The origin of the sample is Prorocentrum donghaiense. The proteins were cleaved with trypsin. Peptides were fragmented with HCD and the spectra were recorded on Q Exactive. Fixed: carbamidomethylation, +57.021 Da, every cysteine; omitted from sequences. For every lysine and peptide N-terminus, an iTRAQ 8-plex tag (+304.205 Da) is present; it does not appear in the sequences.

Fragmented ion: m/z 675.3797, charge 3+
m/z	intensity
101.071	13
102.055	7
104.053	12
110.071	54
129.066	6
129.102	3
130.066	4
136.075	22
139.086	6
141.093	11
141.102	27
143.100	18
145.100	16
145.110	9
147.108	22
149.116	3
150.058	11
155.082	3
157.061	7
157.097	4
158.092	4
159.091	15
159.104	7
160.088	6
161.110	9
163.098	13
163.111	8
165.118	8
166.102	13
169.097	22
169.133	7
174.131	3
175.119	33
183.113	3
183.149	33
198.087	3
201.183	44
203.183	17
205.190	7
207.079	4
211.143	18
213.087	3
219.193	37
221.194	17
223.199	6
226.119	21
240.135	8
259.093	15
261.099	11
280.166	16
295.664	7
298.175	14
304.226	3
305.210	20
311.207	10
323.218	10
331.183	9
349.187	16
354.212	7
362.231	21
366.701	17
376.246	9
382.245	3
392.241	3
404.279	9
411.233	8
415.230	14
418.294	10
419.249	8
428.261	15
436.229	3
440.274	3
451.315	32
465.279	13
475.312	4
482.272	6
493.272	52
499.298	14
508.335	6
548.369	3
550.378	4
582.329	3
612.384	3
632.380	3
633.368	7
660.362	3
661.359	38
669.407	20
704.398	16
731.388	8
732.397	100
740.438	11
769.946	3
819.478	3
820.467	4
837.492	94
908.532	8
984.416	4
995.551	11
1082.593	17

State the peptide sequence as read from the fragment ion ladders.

Given a precursor m/z of 675.3797 and a charge of 3+, the neutral mass equals 2023.117 Da.

Here is the y series, read from the C-terminus and starting from water plus a proton (19.018):
y1 175.119: +156.101 = R
y? 428.261: +253.142 = a gap that could be P + R
y? 499.298: +71.037 = A
y? 612.384: +113.086 = L/I
y? 669.407: +57.023 = G
y? 740.438: +71.031 = A
y? 837.492: +97.054 = P
y? 908.532: +71.040 = A
y? 995.551: +87.019 = S
y? 1082.593: +87.042 = S
Gap between the last y ion and the whole peptide (MH+): 941.53 = residues not identified by this step

b series read N-terminus first; origin at a proton (1.007):
b1 362.231: +361.224 = G with the terminal +304.21
b2 493.272: +131.041 = M
b4 661.359: +168.087 = a gap that could be A + P
b5 732.397: +71.038 = A

Joining the ladders at b 732.397 and y 1082.593: 210.14 = a gap that could be L/I + P

From these steps alone: GM[168.087 Da]A[210.14 Da]SSAPAGLA[253.142 Da]R. I and L are not distinguished.

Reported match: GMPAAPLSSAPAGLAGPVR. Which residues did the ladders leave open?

Gap 168.087 -> PA (168.090)
Gap 210.14 -> PL (210.137)
Gap 253.142 -> GPV (253.143)
Total: 2023.119 Da calculated, 2023.117 Da from the precursor.

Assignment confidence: 99%
Assigned peaks:
m/z 104.053: immonium M
m/z 158.092: y1-NH3
m/z 175.119: y1
m/z 226.119: internal PAG
m/z 240.135: internal PAA
m/z 280.166: internal PLS-H2O
m/z 298.175: internal PLS
m/z 305.210: whole tag
m/z 354.212: y3-NH3
m/z 362.231: b1
m/z 411.233: y4-NH3
m/z 419.249: y9(2+)
m/z 428.261: y4
m/z 465.279: a2
m/z 482.272: y5-NH3
m/z 493.272: b2
m/z 499.298: y5
m/z 612.384: y6
m/z 633.368: a4
m/z 661.359: b4
m/z 669.407: y7
m/z 732.397: b5
m/z 740.438: y8
m/z 820.467: y9-NH3
m/z 837.492: y9
m/z 908.532: y10
m/z 995.551: y11
m/z 1082.593: y12